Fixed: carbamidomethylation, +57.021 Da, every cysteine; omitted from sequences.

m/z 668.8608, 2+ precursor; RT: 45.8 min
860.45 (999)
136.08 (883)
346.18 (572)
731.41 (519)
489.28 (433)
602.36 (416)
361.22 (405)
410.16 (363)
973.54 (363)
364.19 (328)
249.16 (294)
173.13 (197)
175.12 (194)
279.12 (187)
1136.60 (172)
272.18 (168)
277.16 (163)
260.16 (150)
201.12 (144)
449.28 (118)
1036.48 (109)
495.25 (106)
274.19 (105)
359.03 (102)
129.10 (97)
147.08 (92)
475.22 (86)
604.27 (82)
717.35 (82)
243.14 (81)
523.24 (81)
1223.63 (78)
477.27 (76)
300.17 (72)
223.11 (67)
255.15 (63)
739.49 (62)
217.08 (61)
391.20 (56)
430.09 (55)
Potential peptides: {"LSYLEEIQSVR": 0.99}
PTMs: none | Chemical formula: C59H97N15O20 | Calculated mass: 1335.7034 Da | Intensity explained: 76% | Cleavages seen: 10 of 10 | Order not shown by the fragments: none
Identified fragments:
136.08 → Imm-Y
173.13 → a2
175.12 → y1
201.12 → b2
243.14 → internal LE
249.16 → internal YL-CO
274.19 → y2
277.16 → internal YL
346.18 → b3-H2O
361.22 → y3
364.19 → b3
449.28 → a4
477.27 → b4
489.28 → y4
602.36 → y5
717.35 → b6-H2O
731.41 → y6
860.45 → y7
973.54 → y8
1136.60 → y9
1223.63 → y10

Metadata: Sample species: Homo sapiens. Fragmented by HCD.